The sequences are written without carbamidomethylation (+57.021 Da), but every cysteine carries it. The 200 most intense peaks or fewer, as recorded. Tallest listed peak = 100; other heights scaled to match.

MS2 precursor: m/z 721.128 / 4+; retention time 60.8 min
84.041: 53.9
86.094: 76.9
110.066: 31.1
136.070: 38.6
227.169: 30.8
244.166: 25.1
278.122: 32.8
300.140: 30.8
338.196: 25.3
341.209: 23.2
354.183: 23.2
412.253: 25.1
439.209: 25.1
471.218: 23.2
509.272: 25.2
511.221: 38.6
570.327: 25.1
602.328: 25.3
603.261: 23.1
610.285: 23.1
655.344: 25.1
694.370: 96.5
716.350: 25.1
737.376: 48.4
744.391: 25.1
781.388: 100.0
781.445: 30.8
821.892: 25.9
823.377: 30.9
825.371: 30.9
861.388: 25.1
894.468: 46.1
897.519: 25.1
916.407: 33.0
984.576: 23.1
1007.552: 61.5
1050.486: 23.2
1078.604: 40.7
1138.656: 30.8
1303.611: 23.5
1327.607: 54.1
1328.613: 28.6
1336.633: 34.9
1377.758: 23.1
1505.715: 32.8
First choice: LIQGLDNIGNTTTYNGQALLSGQFTNK (toss-up)
Measured neutral mass: 2880.483 Da
Annotated peaks:
412.25: b4
509.27: y4
737.38: b7-NH3
781.39: y7
894.47: y8
1007.55: y9
1078.60: y10

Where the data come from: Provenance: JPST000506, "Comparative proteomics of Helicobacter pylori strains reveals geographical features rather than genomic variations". The digest was prepared with trypsin.